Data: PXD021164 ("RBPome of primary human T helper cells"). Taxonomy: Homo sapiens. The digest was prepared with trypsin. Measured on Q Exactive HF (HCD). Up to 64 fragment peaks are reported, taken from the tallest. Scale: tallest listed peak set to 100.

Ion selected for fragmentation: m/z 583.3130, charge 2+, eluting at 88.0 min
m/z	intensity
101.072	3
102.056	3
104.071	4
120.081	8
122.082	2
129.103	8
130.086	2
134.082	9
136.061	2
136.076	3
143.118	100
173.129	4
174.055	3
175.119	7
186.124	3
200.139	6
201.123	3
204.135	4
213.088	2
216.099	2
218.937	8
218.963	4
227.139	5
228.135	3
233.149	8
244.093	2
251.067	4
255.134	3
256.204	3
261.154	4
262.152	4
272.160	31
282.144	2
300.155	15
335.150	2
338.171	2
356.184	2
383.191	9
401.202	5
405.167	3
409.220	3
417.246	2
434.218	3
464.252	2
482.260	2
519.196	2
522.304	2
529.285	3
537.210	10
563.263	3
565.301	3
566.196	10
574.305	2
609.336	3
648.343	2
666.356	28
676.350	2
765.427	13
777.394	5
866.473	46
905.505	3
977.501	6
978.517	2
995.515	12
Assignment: (+57.02)-LETVGSIFSR (confidence 80%); else none of these (confidence 20%)
Measured neutral mass: 1164.611 Da
Annotation:
- 143.12: a(1)
- 866.47: y(8)
- 272.16: a(2)
- 666.36: y(6)
- 300.16: b(2)
- 765.43: y(7)
- 995.52: y(9)
- 383.19: b(3)-H2O
- 120.08: imm F
- 175.12: y(1)
- 977.50: y(9)-H2O
- 401.20: b(3)
- 262.15: y(2)
- 173.13: internal TV-CO
- 102.06: imm E
- 609.34: y(5)
- 409.22: y(3)
- 201.12: internal TV
- 282.14: b(2)-H2O
- 522.30: y(4)
- 574.31: parent-H2O^2
- 482.26: b(4)-H2O
- 648.34: y(6)-H2O